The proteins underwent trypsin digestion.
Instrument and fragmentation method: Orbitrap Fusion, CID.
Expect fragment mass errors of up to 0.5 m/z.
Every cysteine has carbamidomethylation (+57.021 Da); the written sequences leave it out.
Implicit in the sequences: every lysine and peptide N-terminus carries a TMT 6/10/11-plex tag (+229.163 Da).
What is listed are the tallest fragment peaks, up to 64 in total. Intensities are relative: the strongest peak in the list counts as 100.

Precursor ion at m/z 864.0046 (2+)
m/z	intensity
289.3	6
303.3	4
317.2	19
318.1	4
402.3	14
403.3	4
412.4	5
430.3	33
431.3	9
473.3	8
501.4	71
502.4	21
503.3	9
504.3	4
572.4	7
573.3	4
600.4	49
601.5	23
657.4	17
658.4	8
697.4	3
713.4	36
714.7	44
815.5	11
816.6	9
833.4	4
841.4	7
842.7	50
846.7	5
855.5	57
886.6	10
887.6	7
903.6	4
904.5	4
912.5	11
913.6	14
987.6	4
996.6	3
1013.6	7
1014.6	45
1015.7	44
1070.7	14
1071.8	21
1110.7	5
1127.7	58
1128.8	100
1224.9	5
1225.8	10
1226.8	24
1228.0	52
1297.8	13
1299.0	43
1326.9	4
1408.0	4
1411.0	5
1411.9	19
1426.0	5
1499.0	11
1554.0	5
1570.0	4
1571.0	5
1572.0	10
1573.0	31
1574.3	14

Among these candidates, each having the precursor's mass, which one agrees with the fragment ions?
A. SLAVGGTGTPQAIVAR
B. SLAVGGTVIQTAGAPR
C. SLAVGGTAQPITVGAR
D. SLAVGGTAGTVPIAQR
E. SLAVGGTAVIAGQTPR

(C)
Matched ions (b and y): 15 for A, 15 for B, 22 for C, 17 for D and 16 for E.

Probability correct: 99%
Ion assignments: 303.3 is y3+ | 503.3 is y5+ | 713.4 is y7+ | 912.5 is y9+ | 1013.6 is y10+ | 1070.7 is y11+ | 1127.7 is y12+ | 1226.8 is y13+ | 1297.8 is y14+ | 1411.0 is y15+ | 317.2 is b1+ | 430.3 is b2+ | 501.4 is b3+ | 600.4 is b4+ | 657.4 is b5+ | 714.7 is b6+ | 815.5 is b7+ | 886.6 is b8+ | 1014.6 is b9+ | 1224.9 is b11+ | 1110.7 is y12-NH3+ | 412.4 is b2-H2O+ | 1408.0 is b13-NH3+ | 289.3 is a1+ | 473.3 is a3+ | 572.4 is a4+ | 402.3 is y4+ or a2+ | 855.5 is parent-H2O++ | 431.3 is b2+ M+1 | 502.4 is b3+ M+1 | 504.3 is y5+ M+1 | 601.5 is b4+ M+1 | 658.4 is b5+ M+1 | 887.6 is b8+ M+1